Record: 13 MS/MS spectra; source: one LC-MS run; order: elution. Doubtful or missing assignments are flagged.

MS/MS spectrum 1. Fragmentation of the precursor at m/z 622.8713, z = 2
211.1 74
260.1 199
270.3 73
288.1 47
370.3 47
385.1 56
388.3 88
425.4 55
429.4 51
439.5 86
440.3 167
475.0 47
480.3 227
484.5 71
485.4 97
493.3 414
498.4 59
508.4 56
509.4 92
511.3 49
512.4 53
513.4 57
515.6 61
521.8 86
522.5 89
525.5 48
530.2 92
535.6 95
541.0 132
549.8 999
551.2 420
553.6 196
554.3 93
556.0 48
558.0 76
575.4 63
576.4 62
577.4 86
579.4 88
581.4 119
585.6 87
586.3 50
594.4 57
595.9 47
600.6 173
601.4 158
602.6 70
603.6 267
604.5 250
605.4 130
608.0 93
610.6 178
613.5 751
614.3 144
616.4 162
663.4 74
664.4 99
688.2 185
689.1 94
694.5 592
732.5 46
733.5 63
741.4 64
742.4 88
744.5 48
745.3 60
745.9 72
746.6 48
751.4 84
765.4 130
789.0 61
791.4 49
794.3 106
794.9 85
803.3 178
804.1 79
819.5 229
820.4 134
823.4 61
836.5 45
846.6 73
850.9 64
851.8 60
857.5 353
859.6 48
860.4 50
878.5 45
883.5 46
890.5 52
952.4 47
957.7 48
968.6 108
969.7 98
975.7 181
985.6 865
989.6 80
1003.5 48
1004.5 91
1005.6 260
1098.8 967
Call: RLPLTLYQIQ
How sure: confident, 99%
Close rivals: none
Chemical formula: C58H97N15O15
Theoretical neutral mass: 1243.7289 Da
Intensity explained: 48%
Cleavages seen: 8 of 9
Peptide ends: one end was not made by the enzyme
Stretches of unproven order: R1-L2
Assigned peaks:
260.1 y2
270.3 b2
370.3 y3-H2O
388.3 y3
480.3 b4
493.3 b8++
549.8 b9++
551.2 y4
581.4 b5
613.5 prec-H2O++
664.4 y5
694.5 b6
765.4 y6
857.5 b7
860.4 y7-H2O
878.5 y7
968.6 b8-NH3
975.7 y8
985.6 b8
1098.8 b9

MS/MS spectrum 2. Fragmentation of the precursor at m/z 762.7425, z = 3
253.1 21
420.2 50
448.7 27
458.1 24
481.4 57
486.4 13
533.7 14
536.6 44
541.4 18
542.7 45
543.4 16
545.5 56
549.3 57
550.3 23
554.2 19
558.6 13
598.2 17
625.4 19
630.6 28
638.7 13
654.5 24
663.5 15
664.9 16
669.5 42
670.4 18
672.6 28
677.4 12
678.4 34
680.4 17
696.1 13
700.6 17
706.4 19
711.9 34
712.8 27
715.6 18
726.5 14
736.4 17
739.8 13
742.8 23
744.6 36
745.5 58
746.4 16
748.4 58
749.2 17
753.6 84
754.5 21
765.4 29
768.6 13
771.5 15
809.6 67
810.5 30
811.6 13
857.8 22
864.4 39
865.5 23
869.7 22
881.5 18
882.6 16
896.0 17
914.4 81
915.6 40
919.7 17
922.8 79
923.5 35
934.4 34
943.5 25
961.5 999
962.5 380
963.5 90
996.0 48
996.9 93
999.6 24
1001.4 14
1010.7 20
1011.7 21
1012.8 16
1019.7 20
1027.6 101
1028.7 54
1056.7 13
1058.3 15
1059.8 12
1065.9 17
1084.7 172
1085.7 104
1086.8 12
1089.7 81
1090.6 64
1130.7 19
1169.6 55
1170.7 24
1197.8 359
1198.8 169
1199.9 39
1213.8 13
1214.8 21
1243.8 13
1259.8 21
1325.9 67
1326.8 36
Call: [Delta:H(2)C(2)]-IRFPETSGIGIKPVSEEGTSR
How sure: likely, 80%
Close rivals: none
Assigned peaks:
420.2 y4
481.4 y9++
545.5 y10++
549.3 y5
550.3 y5 isotope
630.6 y12++
669.5 b5
670.4 b5 isotope
711.9 b13++
748.4 y7-NH3
749.2 y7-NH3 isotope
765.4 y7
809.6 y16++
864.4 y8
865.5 y8 isotope
869.7 b16++
914.4 b8
922.8 y18++
961.5 y9
962.5 y9 isotope
996.0 y19++
999.6 a9
1027.6 b9
1028.7 b9 isotope
1084.7 b10
1085.7 b10 isotope
1089.7 y10
1090.6 y10 isotope
1197.8 b11
1198.8 b11 isotope
1259.8 y12
1325.9 b12
1326.8 b12 isotope

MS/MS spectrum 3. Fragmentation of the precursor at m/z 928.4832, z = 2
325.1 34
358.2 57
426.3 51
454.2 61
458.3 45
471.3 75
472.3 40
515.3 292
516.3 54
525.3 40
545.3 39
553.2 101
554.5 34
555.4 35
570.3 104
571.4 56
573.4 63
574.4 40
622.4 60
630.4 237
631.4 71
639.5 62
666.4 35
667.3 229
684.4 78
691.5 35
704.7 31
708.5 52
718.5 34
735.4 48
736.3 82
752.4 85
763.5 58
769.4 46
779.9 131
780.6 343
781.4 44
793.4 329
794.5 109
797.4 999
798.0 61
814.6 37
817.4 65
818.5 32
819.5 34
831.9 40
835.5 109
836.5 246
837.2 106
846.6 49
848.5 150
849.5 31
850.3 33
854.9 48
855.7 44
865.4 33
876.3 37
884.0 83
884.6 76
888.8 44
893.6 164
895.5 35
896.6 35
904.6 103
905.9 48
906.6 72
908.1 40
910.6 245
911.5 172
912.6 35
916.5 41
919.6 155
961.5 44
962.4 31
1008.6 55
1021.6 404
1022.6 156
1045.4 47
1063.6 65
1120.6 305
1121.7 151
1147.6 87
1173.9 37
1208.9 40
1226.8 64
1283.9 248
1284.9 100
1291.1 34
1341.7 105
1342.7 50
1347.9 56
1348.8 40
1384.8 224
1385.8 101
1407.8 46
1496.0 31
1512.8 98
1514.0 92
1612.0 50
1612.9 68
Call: FPVQTYVVEYN[Deamidated]GALVR
How sure: confident, 99%
Close rivals: none
Chemical formula: C87H130N20O25
Theoretical neutral mass: 1854.9516 Da
Intensity explained: 53%
Cleavages seen: 10 of 15
Stretches of unproven order: F1-P2, V8-E9, A13-R16
Assigned peaks:
454.2 b4-H2O
458.3 y4
472.3 b4
515.3 y5
516.3 y5 isotope
545.3 a5
555.4 b5-H2O
573.4 b5
630.4 y6
631.4 y6 isotope
718.5 b6-H2O
736.3 b6
793.4 y7
794.5 y7 isotope
797.4 y14-H2O++
817.4 b7-H2O
835.5 b7
904.6 y8-H2O
916.5 b8-H2O
919.6 prec-H2O++
1021.6 y9
1022.6 y9 isotope
1063.6 b9
1120.6 y10
1121.7 y10 isotope
1226.8 b10
1283.9 y11
1284.9 y11 isotope
1341.7 b11
1342.7 b11 isotope
1384.8 y12
1385.8 y12 isotope
1512.8 y13
1514.0 y13 isotope
1612.0 y14

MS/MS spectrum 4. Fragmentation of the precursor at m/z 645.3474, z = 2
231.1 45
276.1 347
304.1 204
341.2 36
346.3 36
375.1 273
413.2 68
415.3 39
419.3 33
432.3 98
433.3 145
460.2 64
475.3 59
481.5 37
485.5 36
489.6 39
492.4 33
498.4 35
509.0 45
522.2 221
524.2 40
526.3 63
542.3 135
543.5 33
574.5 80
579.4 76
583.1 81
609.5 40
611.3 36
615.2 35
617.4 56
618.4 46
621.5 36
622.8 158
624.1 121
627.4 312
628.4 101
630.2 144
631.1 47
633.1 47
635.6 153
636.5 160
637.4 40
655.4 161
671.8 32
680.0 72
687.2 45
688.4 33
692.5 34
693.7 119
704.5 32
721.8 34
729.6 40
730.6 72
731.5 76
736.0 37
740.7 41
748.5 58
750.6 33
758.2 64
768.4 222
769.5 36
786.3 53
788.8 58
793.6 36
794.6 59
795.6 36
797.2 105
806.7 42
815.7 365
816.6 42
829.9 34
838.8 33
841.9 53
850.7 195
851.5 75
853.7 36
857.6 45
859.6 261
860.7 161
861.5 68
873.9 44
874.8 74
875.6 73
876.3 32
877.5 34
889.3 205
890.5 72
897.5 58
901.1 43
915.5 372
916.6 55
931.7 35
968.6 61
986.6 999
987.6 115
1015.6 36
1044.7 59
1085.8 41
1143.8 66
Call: [Carbamidomethyl]-FVAFLIEEHK
How sure: probable, 85%
Close rivals: none
Chemical formula: C62H92N14O16
Theoretical neutral mass: 1288.6816 Da
Intensity explained: 44%
Cleavages seen: 7 of 9
Stretches of unproven order: E8-K10
Assigned peaks:
276.1 a2
304.1 b2
375.1 b3
413.2 y3
522.2 b4
542.3 y4
617.4 b5-H2O
636.5 prec-H2O++
655.4 y5
748.5 b6
768.4 y6
769.5 y6 isotope
859.6 b7-H2O
860.7 b7-H2O isotope
877.5 b7
897.5 y7-H2O
915.5 y7
916.6 y7 isotope
968.6 y8-H2O
986.6 y8
987.6 y8 isotope
1085.8 y9

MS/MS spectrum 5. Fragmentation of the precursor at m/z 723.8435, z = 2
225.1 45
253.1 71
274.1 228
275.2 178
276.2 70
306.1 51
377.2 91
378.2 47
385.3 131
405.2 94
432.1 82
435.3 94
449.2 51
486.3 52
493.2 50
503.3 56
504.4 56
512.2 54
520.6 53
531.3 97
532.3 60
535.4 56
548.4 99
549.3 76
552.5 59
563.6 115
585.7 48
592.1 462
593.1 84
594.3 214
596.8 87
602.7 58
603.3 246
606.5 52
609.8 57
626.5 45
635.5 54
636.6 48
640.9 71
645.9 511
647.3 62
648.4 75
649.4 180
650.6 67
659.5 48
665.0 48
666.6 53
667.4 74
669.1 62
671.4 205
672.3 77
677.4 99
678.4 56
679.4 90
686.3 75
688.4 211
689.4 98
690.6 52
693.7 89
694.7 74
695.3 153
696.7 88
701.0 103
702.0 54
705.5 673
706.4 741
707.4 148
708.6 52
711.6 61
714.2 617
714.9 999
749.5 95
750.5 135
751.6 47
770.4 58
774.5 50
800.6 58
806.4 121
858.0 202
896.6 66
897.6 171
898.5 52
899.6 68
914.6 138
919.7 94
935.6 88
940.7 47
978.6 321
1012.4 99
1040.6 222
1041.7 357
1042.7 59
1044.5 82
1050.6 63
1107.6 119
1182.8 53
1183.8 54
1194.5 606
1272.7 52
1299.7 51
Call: [Delta:H(2)C(2)]-ILSGDEEEIEMR
How sure: likely, 80%
Close rivals: none
Assigned peaks:
225.1 a2
253.1 b2
306.1 y2
435.3 y3
512.2 b5
531.3 y4-NH3
548.4 y4
677.4 y5
678.4 y5 isotope
714.9 prec-H2O++
770.4 b7
806.4 y6
899.6 b8
935.6 y7
1012.4 b9
1050.6 y8
1107.6 y9
1194.5 y10
1272.7 b11

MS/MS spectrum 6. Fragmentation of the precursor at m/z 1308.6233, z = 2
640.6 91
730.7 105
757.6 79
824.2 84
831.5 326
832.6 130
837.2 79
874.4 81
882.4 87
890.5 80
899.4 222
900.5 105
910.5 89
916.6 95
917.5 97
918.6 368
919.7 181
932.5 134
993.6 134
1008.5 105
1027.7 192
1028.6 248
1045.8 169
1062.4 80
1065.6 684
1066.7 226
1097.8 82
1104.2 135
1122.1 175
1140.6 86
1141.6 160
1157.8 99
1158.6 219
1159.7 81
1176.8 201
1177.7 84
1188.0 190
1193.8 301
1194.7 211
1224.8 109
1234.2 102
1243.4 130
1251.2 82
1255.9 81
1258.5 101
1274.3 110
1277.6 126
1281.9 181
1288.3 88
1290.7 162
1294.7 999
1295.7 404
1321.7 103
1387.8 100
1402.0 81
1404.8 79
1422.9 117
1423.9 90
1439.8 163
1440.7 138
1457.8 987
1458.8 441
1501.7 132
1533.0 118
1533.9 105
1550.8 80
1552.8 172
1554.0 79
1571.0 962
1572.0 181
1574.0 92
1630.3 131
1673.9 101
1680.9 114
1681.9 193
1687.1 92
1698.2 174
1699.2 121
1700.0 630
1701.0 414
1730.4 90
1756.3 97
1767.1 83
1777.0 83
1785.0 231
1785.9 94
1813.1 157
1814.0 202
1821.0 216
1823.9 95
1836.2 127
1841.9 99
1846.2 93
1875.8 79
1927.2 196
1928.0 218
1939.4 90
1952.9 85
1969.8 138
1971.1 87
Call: LQMQGMNLELYTQFSGQDEAALK as its M+1 isotope
How sure: probable, 90%
Close rivals: none
Chemical formula: C113H179N29O38S2
Theoretical neutral mass: 2614.2407 Da
Intensity explained: 62%
Cleavages seen: 12 of 22
Stretches of unproven order: L1-M3, Q4-M6, Q17-K23
Assigned peaks:
757.6 y7-NH3
831.5 y8
832.6 y8 isotope
916.6 b8
918.6 y9
919.7 y9 isotope
1028.6 b9-NH3
1065.6 y10
1066.7 y10 isotope
1122.1 y20++
1140.6 b10-H2O
1141.6 b10-NH3
1158.6 b10
1159.7 b10 isotope
1193.8 y11
1194.7 y11 isotope
1294.7 y12
1295.7 y12 isotope
1321.7 b11
1404.8 b12-H2O
1422.9 b12
1423.9 b12 isotope
1439.8 y13-H2O
1440.7 y13-H2O isotope
1457.8 y13
1458.8 y13 isotope
1550.8 b13
1552.8 y14-H2O
1554.0 y14-H2O isotope
1571.0 y14
1572.0 y14 isotope
1680.9 b14-NH3
1681.9 y15-H2O
1700.0 y15
1701.0 y15 isotope
1785.0 b15
1785.9 b15 isotope
1813.1 y16
1823.9 b16-H2O
1841.9 b16
1927.2 y17
1928.0 y17 isotope

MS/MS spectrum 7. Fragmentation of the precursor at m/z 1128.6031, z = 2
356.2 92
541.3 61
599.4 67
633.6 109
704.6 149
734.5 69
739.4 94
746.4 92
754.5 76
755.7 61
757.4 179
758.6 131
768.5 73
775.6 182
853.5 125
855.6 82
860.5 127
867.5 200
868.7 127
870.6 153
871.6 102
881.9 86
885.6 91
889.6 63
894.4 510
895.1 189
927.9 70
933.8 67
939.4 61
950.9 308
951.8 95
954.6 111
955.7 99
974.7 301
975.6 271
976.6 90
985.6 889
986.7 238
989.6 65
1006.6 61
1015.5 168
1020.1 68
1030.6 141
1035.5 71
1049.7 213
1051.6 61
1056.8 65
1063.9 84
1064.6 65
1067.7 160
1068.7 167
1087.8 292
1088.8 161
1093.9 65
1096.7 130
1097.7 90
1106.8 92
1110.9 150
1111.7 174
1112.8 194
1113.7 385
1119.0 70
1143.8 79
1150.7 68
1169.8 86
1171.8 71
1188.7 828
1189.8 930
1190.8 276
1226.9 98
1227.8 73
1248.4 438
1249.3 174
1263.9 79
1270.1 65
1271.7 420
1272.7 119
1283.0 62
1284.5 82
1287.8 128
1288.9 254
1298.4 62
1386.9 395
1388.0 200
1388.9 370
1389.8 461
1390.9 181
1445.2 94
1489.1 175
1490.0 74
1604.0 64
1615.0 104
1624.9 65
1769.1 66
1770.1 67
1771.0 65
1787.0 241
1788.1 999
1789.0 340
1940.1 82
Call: [Carbamidomethyl]-AGIEITDIC[Carbamidomethyl]LQPLAAGSAALSK
How sure: likely, 70%
Close rivals: none
Assigned peaks:
541.3 b5
633.6 y7
704.6 y8
739.4 b7-H2O
757.4 b7
775.6 y9
870.6 b8
871.6 b8 isotope
985.6 y11
986.7 y11 isotope
1030.6 b9
1064.6 y21++
1096.7 y12-NH3
1097.7 y12-NH3 isotope
1113.7 y12
1143.8 b10
1226.9 y13
1227.8 y13 isotope
1271.7 b11
1272.7 b11 isotope
1386.9 y14
1388.0 y14 isotope
1615.0 y16
1940.1 y19-H2O

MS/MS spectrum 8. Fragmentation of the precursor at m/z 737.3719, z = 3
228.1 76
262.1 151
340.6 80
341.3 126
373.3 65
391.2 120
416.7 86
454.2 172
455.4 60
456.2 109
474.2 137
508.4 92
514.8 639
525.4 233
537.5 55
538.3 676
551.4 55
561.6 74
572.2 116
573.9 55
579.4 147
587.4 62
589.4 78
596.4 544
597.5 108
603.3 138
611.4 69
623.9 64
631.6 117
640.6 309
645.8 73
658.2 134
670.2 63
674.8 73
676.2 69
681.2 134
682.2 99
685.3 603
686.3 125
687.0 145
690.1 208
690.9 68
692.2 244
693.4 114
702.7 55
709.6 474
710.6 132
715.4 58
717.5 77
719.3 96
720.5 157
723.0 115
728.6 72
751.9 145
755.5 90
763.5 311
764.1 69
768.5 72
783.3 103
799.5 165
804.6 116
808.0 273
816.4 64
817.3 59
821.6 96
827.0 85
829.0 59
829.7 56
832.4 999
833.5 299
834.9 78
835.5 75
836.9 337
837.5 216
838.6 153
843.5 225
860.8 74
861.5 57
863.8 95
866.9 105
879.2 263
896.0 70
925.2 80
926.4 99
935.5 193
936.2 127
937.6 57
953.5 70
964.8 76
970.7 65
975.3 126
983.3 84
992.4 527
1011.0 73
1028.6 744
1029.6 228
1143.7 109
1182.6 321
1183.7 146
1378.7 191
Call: [Carbamidomethyl]-GLLLAAIEDNDPVFFFEDK
How sure: likely, 70%
Close rivals: none
Assigned peaks:
228.1 b2
262.1 y2
341.3 b3
373.3 y3-H2O
391.2 y3
416.7 y6++
454.2 b4
514.8 y8++
525.4 b5 or b10-H2O++
538.3 y4
572.2 y9++
596.4 b6
597.5 b6 isotope
640.6 b12++
685.3 y5
686.3 y5 isotope
687.0 y11++
690.1 b13++
709.6 b7
710.6 b7 isotope
763.5 b14++
808.0 y13++
832.4 y6
833.5 y6 isotope
836.9 b15++
843.5 y14++
879.2 y15++
935.5 y16++
953.5 b9
975.3 b17++
992.4 y17++
1028.6 y8
1029.6 y8 isotope
1143.7 y9
1182.6 b11
1183.7 b11 isotope
1378.7 b13

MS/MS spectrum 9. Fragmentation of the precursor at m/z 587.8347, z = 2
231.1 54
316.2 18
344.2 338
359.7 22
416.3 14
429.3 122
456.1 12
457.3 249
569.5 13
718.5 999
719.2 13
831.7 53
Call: [Delta:H(2)C(2)]-FGLIPEFIGR
How sure: possible, 40%
Close rivals: none
Assigned peaks:
231.1 b2
316.2 a3
344.2 b3
359.7 y6++
429.3 a4
457.3 b4
718.5 y6
831.7 y7

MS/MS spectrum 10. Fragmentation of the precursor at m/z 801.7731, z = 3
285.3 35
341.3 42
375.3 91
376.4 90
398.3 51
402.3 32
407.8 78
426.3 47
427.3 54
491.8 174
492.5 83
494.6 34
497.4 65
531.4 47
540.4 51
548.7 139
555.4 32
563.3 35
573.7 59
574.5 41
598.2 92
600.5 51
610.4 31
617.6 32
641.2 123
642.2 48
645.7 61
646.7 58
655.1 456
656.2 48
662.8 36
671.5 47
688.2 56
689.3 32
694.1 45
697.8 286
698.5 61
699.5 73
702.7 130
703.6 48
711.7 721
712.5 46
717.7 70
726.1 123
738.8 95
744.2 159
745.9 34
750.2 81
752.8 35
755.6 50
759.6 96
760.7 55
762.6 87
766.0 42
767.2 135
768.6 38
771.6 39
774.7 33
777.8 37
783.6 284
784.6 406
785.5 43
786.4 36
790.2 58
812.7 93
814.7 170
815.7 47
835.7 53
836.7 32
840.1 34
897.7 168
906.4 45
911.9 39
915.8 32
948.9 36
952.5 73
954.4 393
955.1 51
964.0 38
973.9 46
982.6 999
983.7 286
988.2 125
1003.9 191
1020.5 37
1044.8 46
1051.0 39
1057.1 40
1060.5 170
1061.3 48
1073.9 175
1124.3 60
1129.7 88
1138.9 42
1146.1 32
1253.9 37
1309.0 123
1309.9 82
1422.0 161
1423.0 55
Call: GVQLVLDAVLDYLPAPTDVAAIK with a sodium ion in place of a proton (+21.982 Da) (unlocalised)
How sure: probable, 90%
Close rivals: none
Assigned peaks:
285.3 b3
398.3 b4
497.4 b5
548.7 y11++
655.1 b12++
698.5 y13++
702.7 b13-H2O++
711.7 b13++
717.7 y7
814.7 y8
815.7 y8 isotope
840.1 y16++
897.7 y17++
954.4 y18++
982.6 y10
983.7 y10 isotope
1003.9 y19++
1060.5 y20++
1124.3 y21++
1309.0 b12
1309.9 b12 isotope
1422.0 b13
1423.0 b13 isotope

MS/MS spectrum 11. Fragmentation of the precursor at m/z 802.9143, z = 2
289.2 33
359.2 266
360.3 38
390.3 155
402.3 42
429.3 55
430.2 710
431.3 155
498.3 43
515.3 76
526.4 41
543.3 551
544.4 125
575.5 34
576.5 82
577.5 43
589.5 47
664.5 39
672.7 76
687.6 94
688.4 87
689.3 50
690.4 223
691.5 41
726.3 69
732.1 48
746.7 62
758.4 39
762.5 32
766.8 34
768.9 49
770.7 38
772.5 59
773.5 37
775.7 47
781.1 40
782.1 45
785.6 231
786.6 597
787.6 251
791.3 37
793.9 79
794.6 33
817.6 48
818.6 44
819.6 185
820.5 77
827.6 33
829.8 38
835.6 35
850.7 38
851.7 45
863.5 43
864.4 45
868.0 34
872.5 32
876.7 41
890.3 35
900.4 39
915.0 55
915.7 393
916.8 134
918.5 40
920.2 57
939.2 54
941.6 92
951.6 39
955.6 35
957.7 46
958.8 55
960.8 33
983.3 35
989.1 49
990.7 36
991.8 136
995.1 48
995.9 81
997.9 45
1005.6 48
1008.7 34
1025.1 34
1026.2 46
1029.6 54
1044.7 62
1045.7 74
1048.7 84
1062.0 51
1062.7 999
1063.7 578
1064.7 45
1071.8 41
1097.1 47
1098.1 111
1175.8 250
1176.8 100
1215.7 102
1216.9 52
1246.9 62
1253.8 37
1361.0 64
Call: [Delta:H(2)C(2)]-FANAIFEPLWTNR
How sure: probable, 90%
Close rivals: none
Theoretical neutral mass: 1603.8147 Da
Intensity explained: 63%
Cleavages seen: 8 of 12
Stretches of unproven order: F1-N3, P8-L9, N12-R13
Assigned peaks:
289.2 y2
359.2 b3
360.3 b3 isotope
390.3 y3
402.3 a4
430.2 b4
431.3 b4 isotope
526.4 b5-NH3
543.3 b5
544.4 b5 isotope
576.5 y4
690.4 b6
691.5 b6 isotope
786.6 y6
787.6 y6 isotope
819.6 b7
820.5 b7 isotope
915.7 y7
916.8 y7 isotope
1029.6 b9
1044.7 y8-H2O
1045.7 y8-NH3
1062.7 y8
1063.7 y8 isotope
1175.8 y9
1176.8 y9 isotope
1215.7 b10
1216.9 b10 isotope
1246.9 y10

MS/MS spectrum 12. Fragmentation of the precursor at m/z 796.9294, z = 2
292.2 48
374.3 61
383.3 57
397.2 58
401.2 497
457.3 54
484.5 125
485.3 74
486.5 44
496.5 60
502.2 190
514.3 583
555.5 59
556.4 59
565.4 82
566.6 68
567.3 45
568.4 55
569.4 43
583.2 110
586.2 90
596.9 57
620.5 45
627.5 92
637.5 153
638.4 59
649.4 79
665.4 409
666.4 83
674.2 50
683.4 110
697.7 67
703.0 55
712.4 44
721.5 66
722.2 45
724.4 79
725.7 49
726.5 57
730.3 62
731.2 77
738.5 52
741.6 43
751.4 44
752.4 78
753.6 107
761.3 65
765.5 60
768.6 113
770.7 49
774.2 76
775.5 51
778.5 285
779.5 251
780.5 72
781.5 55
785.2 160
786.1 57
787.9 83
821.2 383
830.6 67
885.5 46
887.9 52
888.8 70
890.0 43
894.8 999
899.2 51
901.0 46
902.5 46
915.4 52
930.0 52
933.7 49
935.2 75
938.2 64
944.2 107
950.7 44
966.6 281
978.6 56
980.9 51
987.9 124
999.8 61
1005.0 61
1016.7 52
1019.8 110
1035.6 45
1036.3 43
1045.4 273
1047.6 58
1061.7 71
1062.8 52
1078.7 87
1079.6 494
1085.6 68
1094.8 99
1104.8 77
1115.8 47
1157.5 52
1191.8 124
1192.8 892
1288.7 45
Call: [Delta:H(2)C(2)]-SIFSIMNFLLPER
How sure: probable, 90%
Close rivals: none
Theoretical neutral mass: 1591.8432 Da
Intensity explained: 28%
Cleavages seen: 5 of 12
Stretches of unproven order: S1-F3, S4-I5, M6-F8, P11-R13
Assigned peaks:
374.3 b3
383.3 y3-H2O
401.2 y3
514.3 y4
556.4 b5-H2O
627.5 y5
787.9 prec-H2O++
966.6 b8
1019.8 y8
1079.6 b9
1192.8 b10

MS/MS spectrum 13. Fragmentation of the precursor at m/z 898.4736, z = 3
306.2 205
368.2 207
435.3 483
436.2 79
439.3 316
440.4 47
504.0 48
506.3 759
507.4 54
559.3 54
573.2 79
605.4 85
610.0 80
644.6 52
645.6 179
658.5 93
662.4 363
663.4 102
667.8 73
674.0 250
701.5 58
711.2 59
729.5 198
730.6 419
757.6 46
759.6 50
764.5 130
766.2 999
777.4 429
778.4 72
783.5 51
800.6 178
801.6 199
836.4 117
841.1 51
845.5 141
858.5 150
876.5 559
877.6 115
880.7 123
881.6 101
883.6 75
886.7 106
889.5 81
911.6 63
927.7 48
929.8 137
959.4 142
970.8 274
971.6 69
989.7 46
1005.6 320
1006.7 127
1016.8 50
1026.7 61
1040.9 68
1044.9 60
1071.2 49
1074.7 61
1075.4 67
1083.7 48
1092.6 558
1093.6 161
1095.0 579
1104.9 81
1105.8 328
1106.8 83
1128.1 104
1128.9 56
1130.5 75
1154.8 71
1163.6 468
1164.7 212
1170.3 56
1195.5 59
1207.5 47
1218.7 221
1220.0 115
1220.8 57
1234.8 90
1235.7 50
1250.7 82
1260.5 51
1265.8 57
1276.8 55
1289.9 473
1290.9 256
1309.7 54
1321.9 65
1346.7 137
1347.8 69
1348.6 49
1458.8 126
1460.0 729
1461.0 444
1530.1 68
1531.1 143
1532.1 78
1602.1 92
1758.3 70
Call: [Delta:H(2)C(2)]-VEIAPEVIEVIAGIAASEVDGVAEMR
How sure: probable, 85%
Close rivals: none
Theoretical neutral mass: 2692.3993 Da
Intensity explained: 77%
Cleavages seen: 19 of 25
Stretches of unproven order: V1-E2, P5-V7, I8-V10, M25-R26
Assigned peaks:
306.2 y2
368.2 b3
435.3 y3
436.2 y3 isotope
439.3 b4
440.4 b4 isotope
506.3 y4
507.4 y4 isotope
605.4 y5
645.6 b12++
662.4 y6
663.4 y6 isotope
674.0 b13++
729.5 y15-H2O++
730.6 b14++
764.5 b7
766.2 b15++
777.4 y7
778.4 y7 isotope
801.6 b16++
845.5 b17++
858.5 y8-H2O
876.5 y8
959.4 b19++
1005.6 y9
1006.7 y9 isotope
1016.8 b20++
1075.4 y10-NH3
1092.6 y10
1093.6 y10 isotope
1095.0 b22++
1105.8 b10
1106.8 b10 isotope
1128.1 y22++
1154.8 y23-H2O++
1163.6 y11
1164.7 y11 isotope
1218.7 b11
1220.0 y24++
1234.8 y12
1235.7 y12 isotope
1289.9 b12
1290.9 b12 isotope
1346.7 b13
1458.8 y15-NH3
1460.0 b14
1461.0 b14 isotope
1531.1 b15
1532.1 b15 isotope
1602.1 b16

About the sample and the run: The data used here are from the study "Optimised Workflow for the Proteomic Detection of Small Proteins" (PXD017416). The origin of the sample is Bacillus subtilis subsp. subtilis str. 168. Digestion of the proteins employed trypsin. Which fragmentation method? CID. Fragment tolerance: 0.5 m/z.